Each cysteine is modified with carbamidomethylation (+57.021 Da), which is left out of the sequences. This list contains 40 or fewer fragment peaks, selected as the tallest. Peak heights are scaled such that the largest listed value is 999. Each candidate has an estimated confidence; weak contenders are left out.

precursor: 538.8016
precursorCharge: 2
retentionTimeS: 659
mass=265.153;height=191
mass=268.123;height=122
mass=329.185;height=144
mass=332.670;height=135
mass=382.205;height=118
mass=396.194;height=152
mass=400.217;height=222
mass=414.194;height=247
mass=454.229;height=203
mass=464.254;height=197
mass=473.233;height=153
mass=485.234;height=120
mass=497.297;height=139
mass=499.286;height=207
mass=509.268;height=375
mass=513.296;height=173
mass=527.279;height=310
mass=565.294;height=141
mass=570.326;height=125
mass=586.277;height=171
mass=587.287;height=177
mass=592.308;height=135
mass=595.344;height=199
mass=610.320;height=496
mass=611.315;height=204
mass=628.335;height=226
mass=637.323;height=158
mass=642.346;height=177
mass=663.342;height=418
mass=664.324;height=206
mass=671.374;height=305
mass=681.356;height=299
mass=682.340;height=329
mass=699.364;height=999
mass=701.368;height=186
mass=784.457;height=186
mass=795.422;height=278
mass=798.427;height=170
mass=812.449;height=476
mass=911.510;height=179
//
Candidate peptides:
1. EGINITALVF | 99%
Formula: C50H81N11O15
Monoisotopic mass: 1075.5914 Da
Share of listed intensity explained: 53%
Bond coverage: 6 of 9
Protein's organism: Acetivibrio thermocellus
Specificity: one end was not made by the enzyme
Order not fixed by the main ion series: E1-N4
Assignments: 265.153 y2, 414.194 b4, 527.279 b5, 628.335 b6, 699.364 b7, 812.449 b8, 911.510 b9, 509.268 b5-H2O, 610.320 b6-H2O, 681.356 b7-H2O, 682.340 b7-NH3, 795.422 b8-NH3, 499.286 a5, 784.457 a8, 400.217 int. NITA

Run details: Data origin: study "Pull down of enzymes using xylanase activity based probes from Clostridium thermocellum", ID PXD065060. This sample is of Acetivibrio thermocellus DSM 2360 origin. Experimental condition: strain: DSM 2360; material: secretome; medium: MTC medium with cellobiose. Digested with trypsin. MS instrument: timsTOF HT.